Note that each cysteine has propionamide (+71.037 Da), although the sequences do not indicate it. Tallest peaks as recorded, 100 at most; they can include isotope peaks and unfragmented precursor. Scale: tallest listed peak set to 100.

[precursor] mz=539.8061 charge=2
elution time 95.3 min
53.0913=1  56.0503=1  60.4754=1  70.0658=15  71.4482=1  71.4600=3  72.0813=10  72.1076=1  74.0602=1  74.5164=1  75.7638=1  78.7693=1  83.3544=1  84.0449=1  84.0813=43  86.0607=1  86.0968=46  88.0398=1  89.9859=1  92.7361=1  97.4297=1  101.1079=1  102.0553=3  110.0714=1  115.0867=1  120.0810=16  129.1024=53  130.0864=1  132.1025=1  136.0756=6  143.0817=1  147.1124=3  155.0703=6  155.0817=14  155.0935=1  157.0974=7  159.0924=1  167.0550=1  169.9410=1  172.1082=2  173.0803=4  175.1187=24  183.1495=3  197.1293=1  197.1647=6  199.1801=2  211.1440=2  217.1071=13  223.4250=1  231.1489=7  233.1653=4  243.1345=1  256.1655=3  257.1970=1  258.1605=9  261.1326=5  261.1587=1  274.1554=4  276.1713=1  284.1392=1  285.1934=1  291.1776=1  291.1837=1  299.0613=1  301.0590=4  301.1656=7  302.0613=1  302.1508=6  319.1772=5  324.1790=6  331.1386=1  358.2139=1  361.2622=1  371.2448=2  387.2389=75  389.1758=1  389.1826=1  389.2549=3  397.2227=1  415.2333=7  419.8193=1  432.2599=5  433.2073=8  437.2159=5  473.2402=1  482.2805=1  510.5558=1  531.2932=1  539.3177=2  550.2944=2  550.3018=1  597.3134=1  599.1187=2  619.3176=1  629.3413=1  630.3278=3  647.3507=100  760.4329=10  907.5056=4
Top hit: (+43.01)-KFLPLFDR (more likely than not); else K(+43.01)FLPLFDR (less likely)
Same sequence; the site is what is uncertain.
Protein: 10 kDa heat shock protein, mitochondrial (HSPE1, P61604)
Taxon: Homo sapiens
Identified fragments under the best match: 647.35 y5, 86.10 Imm-L/I, 84.08 Imm-K-NH3, 175.12 y1, 120.08 Imm-F, 70.07 Imm-P, 760.43 y6, 415.23 b3-NH3, 301.17 b2-H2O, 324.18 y5^2+, 302.15 b2-NH3, 319.18 b2, 432.26 b3, 437.22 y3, 907.51 y7, 233.17 internal-FL-CO, 183.15 internal-LP-CO, 630.33 y5-NH3, 211.14 internal-LP, 172.11 b1, 531.29 prec-NH3^2+, 261.16 internal-FL, 550.30 y4, 101.11 Imm-K, 473.24 internal-PLFD, 629.34 y5-H2O, 358.21 internal-FLP, 291.18 a2, 88.04 Imm-D

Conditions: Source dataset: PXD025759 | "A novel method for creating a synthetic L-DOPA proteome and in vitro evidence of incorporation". Sample origin: Homo sapiens. The sample: strain: SH-SY5Y; material: cell lysate tryptic digest (pooled, untreated cells); treatment: tyrosinase conversion; dose: tyrosinase:peptide 1:1. Proteolytic enzyme: trypsin. The instrument used was Q Exactive.